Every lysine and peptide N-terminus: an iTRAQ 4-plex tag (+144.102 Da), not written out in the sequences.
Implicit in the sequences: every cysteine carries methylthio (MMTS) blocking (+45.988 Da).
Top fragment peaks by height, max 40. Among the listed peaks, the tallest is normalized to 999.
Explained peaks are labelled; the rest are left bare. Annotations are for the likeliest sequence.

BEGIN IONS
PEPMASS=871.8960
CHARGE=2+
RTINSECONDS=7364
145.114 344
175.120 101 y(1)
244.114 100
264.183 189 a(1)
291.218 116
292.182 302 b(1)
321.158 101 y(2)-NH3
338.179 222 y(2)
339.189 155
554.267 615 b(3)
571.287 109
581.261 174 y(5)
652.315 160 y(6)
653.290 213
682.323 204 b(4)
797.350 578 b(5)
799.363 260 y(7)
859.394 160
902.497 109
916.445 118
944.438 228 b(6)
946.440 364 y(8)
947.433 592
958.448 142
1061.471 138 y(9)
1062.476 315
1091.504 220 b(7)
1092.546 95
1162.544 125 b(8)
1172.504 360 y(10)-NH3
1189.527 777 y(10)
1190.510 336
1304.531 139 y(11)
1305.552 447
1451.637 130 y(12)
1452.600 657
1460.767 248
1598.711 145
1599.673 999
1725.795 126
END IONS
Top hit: FFDQDFFAGGEYR (confidence 0.99)
PTMs: only the fixed ones
Chemical formula: C80[13C]3H107N18[15N]O23
Error: -4.8 ppm
Share of listed intensity explained: 49%
Bond coverage: 10 of 12
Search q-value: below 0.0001
Protein: DNA gyrase subunit B (gyrB, A0A2W1KF35)
Taxon: Acidithiobacillus ferrooxidans
Observed mass: 1741.777 Da

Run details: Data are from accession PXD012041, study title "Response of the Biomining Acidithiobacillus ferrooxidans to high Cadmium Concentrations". Taxon: Acidithiobacillus ferrooxidans ATCC 53993. Sample conditions: strain: ATCC 53993; material: cells; itraq mix: control (114), adapted to 100 mM CdSO4 (115), 60 min shock in 75 mM CdSO4 (116). The peptides result from digestion with trypsin. Tandem mass spectra were obtained on TripleTOF 5600.